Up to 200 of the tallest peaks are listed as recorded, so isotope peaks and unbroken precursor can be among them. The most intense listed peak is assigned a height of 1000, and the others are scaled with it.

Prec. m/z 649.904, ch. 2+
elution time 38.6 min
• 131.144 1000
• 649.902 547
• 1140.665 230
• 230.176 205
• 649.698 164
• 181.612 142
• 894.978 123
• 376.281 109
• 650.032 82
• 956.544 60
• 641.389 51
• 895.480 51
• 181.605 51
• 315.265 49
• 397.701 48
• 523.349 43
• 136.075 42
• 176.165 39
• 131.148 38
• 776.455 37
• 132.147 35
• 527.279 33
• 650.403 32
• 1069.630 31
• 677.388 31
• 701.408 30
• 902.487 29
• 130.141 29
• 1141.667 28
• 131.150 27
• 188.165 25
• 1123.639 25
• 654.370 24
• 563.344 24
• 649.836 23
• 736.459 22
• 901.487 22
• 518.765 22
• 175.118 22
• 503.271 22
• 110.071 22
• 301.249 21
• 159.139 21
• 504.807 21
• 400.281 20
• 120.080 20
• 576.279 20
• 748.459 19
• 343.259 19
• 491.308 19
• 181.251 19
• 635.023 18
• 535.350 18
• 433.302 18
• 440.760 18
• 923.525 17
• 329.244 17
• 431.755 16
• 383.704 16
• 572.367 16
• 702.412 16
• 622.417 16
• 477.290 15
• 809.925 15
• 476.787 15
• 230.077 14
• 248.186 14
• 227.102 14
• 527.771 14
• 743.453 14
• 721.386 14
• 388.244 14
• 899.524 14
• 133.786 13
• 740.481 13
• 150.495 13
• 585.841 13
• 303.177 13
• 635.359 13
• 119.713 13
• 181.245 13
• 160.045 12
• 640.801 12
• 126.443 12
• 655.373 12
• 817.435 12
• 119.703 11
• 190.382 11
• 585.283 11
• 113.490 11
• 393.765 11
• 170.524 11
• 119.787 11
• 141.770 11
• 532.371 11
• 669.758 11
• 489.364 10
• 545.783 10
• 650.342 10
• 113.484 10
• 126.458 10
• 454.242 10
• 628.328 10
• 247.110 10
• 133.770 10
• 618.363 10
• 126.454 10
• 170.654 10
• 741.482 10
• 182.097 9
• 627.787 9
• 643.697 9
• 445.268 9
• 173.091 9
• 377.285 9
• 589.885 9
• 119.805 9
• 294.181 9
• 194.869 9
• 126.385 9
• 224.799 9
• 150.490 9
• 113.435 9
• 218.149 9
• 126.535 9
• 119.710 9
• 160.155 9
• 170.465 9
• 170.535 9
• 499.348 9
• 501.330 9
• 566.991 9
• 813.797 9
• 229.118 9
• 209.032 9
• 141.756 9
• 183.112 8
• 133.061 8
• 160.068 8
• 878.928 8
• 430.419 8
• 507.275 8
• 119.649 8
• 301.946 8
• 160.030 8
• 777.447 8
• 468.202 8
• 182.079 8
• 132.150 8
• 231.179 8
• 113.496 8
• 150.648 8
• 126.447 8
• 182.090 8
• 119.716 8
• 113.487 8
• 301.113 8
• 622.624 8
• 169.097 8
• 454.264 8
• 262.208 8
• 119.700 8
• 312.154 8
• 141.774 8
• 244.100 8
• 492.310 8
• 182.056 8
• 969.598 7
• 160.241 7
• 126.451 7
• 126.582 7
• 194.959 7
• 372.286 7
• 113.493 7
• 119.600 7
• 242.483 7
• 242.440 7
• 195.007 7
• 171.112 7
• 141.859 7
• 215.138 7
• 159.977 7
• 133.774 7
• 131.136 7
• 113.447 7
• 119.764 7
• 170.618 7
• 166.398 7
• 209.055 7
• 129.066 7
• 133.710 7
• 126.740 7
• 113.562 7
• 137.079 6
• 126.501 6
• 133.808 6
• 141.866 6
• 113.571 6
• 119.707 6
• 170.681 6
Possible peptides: {"[TMT6plex]-LGYNVFK[TMT6plex]": 0.99}
Modifications: a TMT 6/10/11-plex tag on the N-terminus and a TMT 6/10/11-plex tag on K7 | Chemical formula: C57[13C]8H101N11[15N]2O14 | Theoretical neutral mass: 1297.7800 Da | Explained intensity: 44% | Bonds covered: 6 of 6 | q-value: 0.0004 | Source protein: Glutaminase 1 (glsA1, Q8XD23) | Residues: 303-309 | Precursor neutral mass: 1297.793 Da | Residues whose order the peaks leave open: none
Peak annotations:
| m/z | ion |
|---|---|
| 376.281 | y1 |
| 523.349 | y2 |
| 622.417 | y3 |
| 736.459 | y4 |
| 899.524 | y5 |
| 956.544 | y6 |
| 343.259 | b1 |
| 400.281 | b2 |
| 563.344 | b3 |
| 677.388 | b4 |
| 776.455 | b5 |
| 923.525 | b6 |
| 315.265 | a1 |
| 372.286 | a2 |
| 535.350 | a3 |
| 748.459 | a5 |
| 641.389 | precursor-NH3++ |
| 649.902 | precursor++ |
| 120.080 | imm(F) |
| 136.075 | imm(Y) |
| 130.141 | tag reporter |
| 131.136 | tag reporter |
| 131.144 | tag reporter |
| 131.148 | tag reporter |
| 131.150 | tag reporter |
| 132.147 | tag reporter isotope |
| 132.150 | tag reporter isotope |
| 137.079 | imm(Y) isotope |
| 377.285 | y1 isotope |
| 650.403 | precursor++ isotope |

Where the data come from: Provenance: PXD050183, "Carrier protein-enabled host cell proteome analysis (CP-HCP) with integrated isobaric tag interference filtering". The sample material stems from Escherichia coli. Experimental condition: strain: DH5-alpha; material: cell lysate digest; medium: LB broth. Enzyme used for proteolysis: trypsin. Acquisition details: instrument Orbitrap Fusion, fragmentation HCD.